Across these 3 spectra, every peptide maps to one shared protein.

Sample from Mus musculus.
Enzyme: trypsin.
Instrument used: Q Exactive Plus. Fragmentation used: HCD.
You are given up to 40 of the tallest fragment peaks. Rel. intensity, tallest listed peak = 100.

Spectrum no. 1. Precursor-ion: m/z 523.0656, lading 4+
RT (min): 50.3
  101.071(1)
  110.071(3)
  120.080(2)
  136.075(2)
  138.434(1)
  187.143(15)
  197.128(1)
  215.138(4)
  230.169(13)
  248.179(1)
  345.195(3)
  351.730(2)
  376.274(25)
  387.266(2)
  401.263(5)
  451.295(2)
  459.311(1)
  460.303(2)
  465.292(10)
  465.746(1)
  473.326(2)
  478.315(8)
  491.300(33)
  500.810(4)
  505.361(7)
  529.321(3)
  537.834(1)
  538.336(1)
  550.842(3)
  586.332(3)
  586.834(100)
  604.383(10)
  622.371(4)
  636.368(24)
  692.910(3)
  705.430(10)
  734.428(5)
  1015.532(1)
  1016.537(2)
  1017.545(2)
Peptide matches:
#1 (tmt)-DK(tmt)VQAGDVITIDK(tmt), 99%
What each peak is: immonium Q = 101.071, int(IT-CO) = 187.143, int(IT-H2O) = 197.128, int(IT) = 215.138, intact tag = 230.169, b1 = 345.195, b2 2+ = 351.730, y1 = 376.274, b3 2+ = 401.263, b4 2+ = 465.292, y2 = 491.300, b5 2+ = 500.810, b6 2+ = 529.321, b7 2+ = 586.834, y3 = 604.383, b8 2+ = 636.368, b9 2+ = 692.910, y4 = 705.430, b10-H2O 2+ = 734.428

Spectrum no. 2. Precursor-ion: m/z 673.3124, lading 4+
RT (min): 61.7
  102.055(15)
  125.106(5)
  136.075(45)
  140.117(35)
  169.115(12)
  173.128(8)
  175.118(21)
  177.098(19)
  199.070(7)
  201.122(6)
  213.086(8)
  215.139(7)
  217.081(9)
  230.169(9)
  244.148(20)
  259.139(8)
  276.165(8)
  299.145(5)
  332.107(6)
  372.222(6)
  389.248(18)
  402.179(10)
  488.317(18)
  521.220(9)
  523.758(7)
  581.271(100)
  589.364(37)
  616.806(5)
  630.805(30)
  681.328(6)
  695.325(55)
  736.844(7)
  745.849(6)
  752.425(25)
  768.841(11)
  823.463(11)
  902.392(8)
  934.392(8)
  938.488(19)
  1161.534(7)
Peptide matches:
#1 (tmt)-IRC(cam)EEEDVEM(ox)SEDAYTVLTR, 99%
What each peak is: immonium E = 102.055, immonium Y = 136.075, int(TV-CO) = 173.128, y1 = 175.118, int(SE-H2O) = 199.070, int(TV) = 201.122, int(LT) = 215.139, int(SE) = 217.081, intact tag = 230.169, y2-NH3 = 259.139, y2 = 276.165, int(SED) = 332.107, y3-NH3 = 372.222, y3 = 389.248, y4 = 488.317, b6 2+ = 523.758, b7 2+ = 581.271, y5 = 589.364, b8 2+ = 630.805, b9 2+ = 695.325, y6 = 752.425, b10 2+ = 768.841, y7 = 823.463, b13 2+ = 934.392, y8 = 938.488, b7 = 1161.534

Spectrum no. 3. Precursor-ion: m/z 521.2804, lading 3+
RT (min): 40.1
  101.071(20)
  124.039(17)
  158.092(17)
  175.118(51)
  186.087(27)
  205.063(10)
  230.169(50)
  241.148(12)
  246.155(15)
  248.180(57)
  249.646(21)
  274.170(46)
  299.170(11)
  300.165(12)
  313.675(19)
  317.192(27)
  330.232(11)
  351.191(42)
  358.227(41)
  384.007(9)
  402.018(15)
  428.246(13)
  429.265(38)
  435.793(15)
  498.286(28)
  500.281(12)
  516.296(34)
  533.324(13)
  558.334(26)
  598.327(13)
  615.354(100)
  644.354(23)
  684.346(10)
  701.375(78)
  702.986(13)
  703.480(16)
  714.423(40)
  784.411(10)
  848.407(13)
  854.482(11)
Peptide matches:
#1 (tmt)-QASQGM(ox)VGQLAAR, 99%
What each peak is: immonium Q = 101.071, y1-NH3 = 158.092, y1 = 175.118, int(QG) = 186.087, int(GM(ox)) = 205.063, intact tag = 230.169, y2 = 246.155, int(GQL) = 299.170, y3-NH3 = 300.165, y3 = 317.192, a1 = 330.232, b1 = 358.227, b2 = 429.265, b3-H2O = 498.286, b3 = 516.296, y5 = 558.334, y6-NH3 = 598.327, y6 = 615.354, b4 = 644.354, b5-NH3 = 684.346, b5 = 701.375, y7 = 714.423, b6-CH4SO = 784.411, b6 = 848.407, y9-CH4SO = 854.482

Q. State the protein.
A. RuvB-like 2 (Ruvbl2, Q9WTM5).

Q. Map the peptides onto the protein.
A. QASQGMVGQLAAR (41-53), DKVQAGDVITIDK (185-197), IRCEEEDVEMSEDAYTVLTR (373-392).

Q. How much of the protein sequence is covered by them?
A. Sequence coverage: 46/463 residues, 10%.